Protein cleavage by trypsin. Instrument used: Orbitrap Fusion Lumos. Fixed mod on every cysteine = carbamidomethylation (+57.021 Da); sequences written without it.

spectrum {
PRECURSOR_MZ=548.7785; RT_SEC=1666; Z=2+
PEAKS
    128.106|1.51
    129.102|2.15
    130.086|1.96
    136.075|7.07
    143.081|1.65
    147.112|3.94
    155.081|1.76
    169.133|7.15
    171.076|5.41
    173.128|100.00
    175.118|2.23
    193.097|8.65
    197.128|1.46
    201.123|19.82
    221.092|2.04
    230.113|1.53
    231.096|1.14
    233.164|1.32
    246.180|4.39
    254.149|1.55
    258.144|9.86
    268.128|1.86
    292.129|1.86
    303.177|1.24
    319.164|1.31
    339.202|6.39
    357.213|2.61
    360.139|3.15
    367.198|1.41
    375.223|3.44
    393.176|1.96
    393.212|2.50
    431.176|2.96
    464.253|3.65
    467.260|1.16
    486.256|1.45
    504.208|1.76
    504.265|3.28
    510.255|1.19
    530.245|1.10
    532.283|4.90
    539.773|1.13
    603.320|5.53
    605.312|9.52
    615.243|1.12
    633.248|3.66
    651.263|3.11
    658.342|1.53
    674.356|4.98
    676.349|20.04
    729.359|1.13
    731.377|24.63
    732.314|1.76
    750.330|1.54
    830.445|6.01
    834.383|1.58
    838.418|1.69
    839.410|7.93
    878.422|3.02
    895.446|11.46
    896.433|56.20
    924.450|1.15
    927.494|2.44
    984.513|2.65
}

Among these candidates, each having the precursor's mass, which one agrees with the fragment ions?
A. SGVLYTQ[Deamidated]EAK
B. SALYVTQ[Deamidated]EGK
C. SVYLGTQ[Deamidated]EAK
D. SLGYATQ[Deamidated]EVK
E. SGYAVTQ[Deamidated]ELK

The answer is SLGYATQ[Deamidated]EVK, option D. Matched ions (b and y): 2 for A, 1 for B, 1 for C, 10 for D and 1 for E.

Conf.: secure, 99%
Peak labels: 173.128 a2 | 896.433 y8 | 676.349 y6 | 201.123 b2 | 258.144 b3 | 605.312 y5 | 193.097 int(GY-CO) | 839.410 y7 | 136.075 Y immonium | 246.180 y2 | 147.112 y1 | 375.223 y3 | 504.265 y4 | 360.139 int(TQ[Deamidated]E) | 878.422 y8-H2O | 431.176 int(ATQ[Deamidated]E) | 357.213 y3-H2O | 129.102 y1-H2O | 221.092 int(GY) | 130.086 y1-NH3 | 393.176 int(GYAT) | 292.129 int(GYA) | 658.342 y6-H2O | 486.256 y4-H2O | 231.096 int(TQ[Deamidated]) | 539.773 p-H2O^2